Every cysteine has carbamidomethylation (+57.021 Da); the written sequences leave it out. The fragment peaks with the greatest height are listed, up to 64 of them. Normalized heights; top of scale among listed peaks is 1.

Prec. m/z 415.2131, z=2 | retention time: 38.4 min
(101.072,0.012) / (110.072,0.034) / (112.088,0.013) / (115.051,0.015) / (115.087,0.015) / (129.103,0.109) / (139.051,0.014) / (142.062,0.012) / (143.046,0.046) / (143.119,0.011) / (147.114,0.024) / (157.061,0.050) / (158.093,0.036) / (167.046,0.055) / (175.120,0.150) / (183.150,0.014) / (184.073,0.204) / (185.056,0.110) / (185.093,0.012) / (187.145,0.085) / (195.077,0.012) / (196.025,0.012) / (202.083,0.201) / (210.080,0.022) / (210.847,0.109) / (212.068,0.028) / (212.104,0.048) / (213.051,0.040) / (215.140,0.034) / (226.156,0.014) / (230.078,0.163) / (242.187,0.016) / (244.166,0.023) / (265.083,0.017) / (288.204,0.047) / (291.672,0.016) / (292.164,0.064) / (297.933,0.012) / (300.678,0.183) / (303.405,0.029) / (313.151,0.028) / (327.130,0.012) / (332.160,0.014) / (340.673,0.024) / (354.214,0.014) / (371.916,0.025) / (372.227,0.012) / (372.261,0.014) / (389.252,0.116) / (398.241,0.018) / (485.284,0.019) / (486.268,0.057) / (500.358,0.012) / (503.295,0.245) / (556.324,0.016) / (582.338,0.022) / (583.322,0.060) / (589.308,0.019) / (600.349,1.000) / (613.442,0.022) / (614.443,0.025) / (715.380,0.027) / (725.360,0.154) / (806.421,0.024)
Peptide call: NDPNTIR
Confidence: 0.99
Modified residues: none | Theoretical neutral mass: 828.4090 Da | Error: +3.2 ppm | Explained intensity: 66% | Bonds covered: 6 of 6 | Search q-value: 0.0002 | Organism: Drosophila melanogaster | Neutral mass: 828.412 Da | Order not shown by the fragments: none
Peak identities:
(101.072,0.012) unknown / (110.072,0.034) unknown / (112.088,0.013) imm. R-17 / (115.051,0.015) unknown / (115.087,0.015) unknown / (129.103,0.109) unknown / (139.051,0.014) unknown / (142.062,0.012) unknown / (143.046,0.046) unknown / (143.119,0.011) unknown / (147.114,0.024) unknown / (157.061,0.050) unknown / (158.093,0.036) y1-17 / (167.046,0.055) unknown / (175.120,0.150) y1 / (183.150,0.014) unknown / (184.073,0.204) unknown / (185.056,0.110) unknown / (185.093,0.012) unknown / (187.145,0.085) internal TI-28 / (195.077,0.012) unknown / (196.025,0.012) unknown / (202.083,0.201) a2 / (210.080,0.022) unknown / (210.847,0.109) unknown / (212.068,0.028) b2-18 / (212.104,0.048) internal PN / (213.051,0.040) b2-17 / (215.140,0.034) internal TI / (226.156,0.014) unknown / (230.078,0.163) b2 / (242.187,0.016) unknown / (244.166,0.023) unknown / (265.083,0.017) unknown / (288.204,0.047) y2 / (291.672,0.016) y5-18^2 / (292.164,0.064) y5-17^2 / (297.933,0.012) unknown / (300.678,0.183) y5^2 / (303.405,0.029) unknown / (313.151,0.028) internal PNT / (327.130,0.012) b3 / (332.160,0.014) unknown / (340.673,0.024) unknown / (354.214,0.014) unknown / (371.916,0.025) unknown / (372.227,0.012) y3-17 / (372.261,0.014) unknown / (389.252,0.116) y3 / (398.241,0.018) unknown / (485.284,0.019) y4-18 / (486.268,0.057) y4-17 / (500.358,0.012) unknown / (503.295,0.245) y4 / (556.324,0.016) unknown / (582.338,0.022) y5-18 / (583.322,0.060) y5-17 / (589.308,0.019) unknown / (600.349,1.000) y5 / (613.442,0.022) unknown / (614.443,0.025) unknown / (715.380,0.027) y6 / (725.360,0.154) unknown / (806.421,0.024) unknown

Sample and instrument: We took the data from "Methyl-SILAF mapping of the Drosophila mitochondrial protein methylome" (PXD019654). This one is from Drosophila melanogaster. Protease: trypsin. How were the ions fragmented? By HCD.